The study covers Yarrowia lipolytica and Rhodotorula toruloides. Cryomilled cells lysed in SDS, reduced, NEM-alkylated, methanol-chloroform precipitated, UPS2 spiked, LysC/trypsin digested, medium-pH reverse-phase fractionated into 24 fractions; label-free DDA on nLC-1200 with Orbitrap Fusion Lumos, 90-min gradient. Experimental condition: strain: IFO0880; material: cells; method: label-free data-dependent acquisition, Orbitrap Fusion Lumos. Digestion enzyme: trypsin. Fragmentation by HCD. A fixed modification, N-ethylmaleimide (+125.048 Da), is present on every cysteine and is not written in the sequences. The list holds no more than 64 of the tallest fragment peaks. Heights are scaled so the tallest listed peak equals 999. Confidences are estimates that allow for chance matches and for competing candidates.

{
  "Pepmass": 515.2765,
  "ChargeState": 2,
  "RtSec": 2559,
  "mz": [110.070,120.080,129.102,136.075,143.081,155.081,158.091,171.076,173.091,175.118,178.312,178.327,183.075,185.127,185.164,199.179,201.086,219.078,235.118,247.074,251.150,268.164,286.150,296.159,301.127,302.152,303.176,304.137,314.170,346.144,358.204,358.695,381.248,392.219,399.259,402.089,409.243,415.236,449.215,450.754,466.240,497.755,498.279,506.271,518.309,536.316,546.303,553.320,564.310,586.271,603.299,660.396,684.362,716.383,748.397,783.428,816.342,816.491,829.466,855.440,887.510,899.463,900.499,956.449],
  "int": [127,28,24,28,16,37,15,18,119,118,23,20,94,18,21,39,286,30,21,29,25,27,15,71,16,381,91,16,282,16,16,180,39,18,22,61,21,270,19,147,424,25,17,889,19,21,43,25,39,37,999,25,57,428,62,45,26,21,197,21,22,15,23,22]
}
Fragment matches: y1 +R (175.118), y2 +Q (303.176), y3 +Y (466.240), y4 +H (603.299), y4++ (302.152), y5 +I (716.383), y5++ (358.695), y6 +L (829.466), y6++ (415.236), y7 +A (900.499), y7++ (450.754), b2 +EA (201.086), b3 +L (314.170), b5 +IH (564.310), b7 +YQ (855.440), y1-NH3 (158.091), y2-NH3 (286.150), y3-NH3 (449.215), y4-NH3 (586.271), b2-H2O (183.075), b3-H2O (296.159), b4-H2O (409.243), b5-H2O (546.303), a2 (173.091), a5 (536.316), precursor-H2O++ (506.271), int(AL) (185.127), int(IH) (251.150), int(HY) (301.127), immonium H (110.070), immonium Y (136.075)
Potential peptides:
1) EALIHYQR	very strong, 99%
Modified residues: none; Formula: C46H72N14O13; Theoretical neutral mass: 1028.5403 Da; Share of listed intensity explained: 86%; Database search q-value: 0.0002; Observed mass: 1028.538 Da; Specificity: one end was not made by the enzyme; Order not shown by the fragments: none